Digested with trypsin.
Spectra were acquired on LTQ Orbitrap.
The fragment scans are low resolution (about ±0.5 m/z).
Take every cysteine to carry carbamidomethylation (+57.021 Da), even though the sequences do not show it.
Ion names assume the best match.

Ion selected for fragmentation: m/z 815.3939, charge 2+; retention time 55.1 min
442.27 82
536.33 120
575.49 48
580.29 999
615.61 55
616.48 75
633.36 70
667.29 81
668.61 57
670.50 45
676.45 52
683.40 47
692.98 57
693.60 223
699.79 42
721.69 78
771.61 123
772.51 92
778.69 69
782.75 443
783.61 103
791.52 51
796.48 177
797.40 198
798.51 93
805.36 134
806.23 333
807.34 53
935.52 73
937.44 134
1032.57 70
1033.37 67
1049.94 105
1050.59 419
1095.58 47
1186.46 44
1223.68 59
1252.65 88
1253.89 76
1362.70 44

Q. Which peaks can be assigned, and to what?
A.
- y5, 580.29
- y6, 693.60
- y8, 935.52
- y9, 1095.58
- y10, 1223.68
- b7, 937.44
- b8, 1050.59
- b11, 1362.70
- y7-NH3, 805.36
- b6-NH3, 791.52
- b8-H2O, 1032.57
- a5, 667.29
- parent-H2O 2+, 806.23

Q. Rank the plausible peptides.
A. MFQQCLELPSQSR(+6.02) - confident

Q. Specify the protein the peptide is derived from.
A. Nck-associated protein 1 (Nckap1, P28660), residues 552 to 564.

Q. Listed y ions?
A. y5, y6, y8, y9 and y10.

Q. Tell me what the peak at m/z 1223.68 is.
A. m/z: 1223.68 | Ion: y10 | Description: the last 10 residues (QCLELPSQSR), charge 1+

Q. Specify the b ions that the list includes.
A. b7, b8 and b11.